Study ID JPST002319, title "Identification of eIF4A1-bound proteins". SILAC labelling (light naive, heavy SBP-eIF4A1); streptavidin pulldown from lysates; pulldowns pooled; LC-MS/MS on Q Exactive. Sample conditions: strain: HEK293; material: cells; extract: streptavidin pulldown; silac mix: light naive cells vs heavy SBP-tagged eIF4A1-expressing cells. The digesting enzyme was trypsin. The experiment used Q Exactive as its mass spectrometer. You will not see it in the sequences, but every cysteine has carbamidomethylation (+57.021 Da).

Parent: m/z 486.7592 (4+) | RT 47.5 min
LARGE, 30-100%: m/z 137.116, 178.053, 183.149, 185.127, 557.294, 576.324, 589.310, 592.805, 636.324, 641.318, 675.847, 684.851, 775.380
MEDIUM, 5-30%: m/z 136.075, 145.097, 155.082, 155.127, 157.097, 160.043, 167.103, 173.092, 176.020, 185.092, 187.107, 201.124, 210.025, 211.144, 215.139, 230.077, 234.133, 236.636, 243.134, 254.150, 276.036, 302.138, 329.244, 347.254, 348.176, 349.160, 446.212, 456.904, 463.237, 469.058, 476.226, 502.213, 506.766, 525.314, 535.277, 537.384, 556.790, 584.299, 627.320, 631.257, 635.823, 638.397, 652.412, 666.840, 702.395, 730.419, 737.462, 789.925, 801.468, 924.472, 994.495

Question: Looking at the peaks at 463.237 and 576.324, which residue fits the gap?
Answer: A residue mass of 113.084, that of leucine or isoleucine (L/I), matches the observed gap of 113.087.

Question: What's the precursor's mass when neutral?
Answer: 1943.008 Da = 4 × (m/z − 1.00728).

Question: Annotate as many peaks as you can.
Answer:
185.127  y1 +R(+10.01)
775.380  y6
506.766  y8(2+) +AR(+10.01)
557.294  y9(2+) +T
592.805  y10(2+) +A
636.324  y11(2+) +S
684.851  y12(2+) +P
456.904  y12(3+)
789.925  y14(2+) +PL
230.077  b2 +ND
463.237  b4 +K(+8.01)P
576.324  b5 +L
924.472  y7-NH3
584.299  y10-NH3(2+)
627.320  y11-H2O(2+)
675.847  y12-H2O(2+)
348.176  b3-H2O
349.160  b3-NH3
446.212  b4-NH3
145.097  int(AT-CO)
155.082  int(AT-H2O)
157.097  int(PS-CO)
173.092  int(AT)
183.149  int(PL-CO)
185.092  int(PS)
211.144  int(PL)
347.254  int(K(+8.01)PL)

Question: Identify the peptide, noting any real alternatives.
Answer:
  NDK(+8.01)PLPSATAR(+10.01)PNTFMR(+10.01) (prob. 99%)